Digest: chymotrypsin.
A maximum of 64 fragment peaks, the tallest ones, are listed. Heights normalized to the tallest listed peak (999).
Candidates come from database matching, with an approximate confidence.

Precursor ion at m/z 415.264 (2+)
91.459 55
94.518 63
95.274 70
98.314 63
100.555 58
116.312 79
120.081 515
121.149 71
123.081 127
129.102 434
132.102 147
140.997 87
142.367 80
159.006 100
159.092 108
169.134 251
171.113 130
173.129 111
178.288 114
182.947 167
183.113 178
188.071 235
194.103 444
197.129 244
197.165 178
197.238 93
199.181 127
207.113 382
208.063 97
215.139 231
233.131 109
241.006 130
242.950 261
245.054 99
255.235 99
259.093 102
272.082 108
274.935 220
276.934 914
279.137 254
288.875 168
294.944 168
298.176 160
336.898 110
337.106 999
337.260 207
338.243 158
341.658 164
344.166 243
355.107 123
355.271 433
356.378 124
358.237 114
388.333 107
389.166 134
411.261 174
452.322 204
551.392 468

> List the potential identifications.
KLIPVM[Oxidation]L 0.99

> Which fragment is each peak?
y1 132.10, y2-CH4SO 215.14, y2 279.14, b3-H2O 337.26, b3-NH3 338.24, b3 355.27, y4-CH4SO 411.26, b4 452.32, b5 551.39

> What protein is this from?
Atypical kinase coq-8, mitochondrial (coq-8, Q18486), residues 692 to 698.

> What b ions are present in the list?
b3, b4 and b5.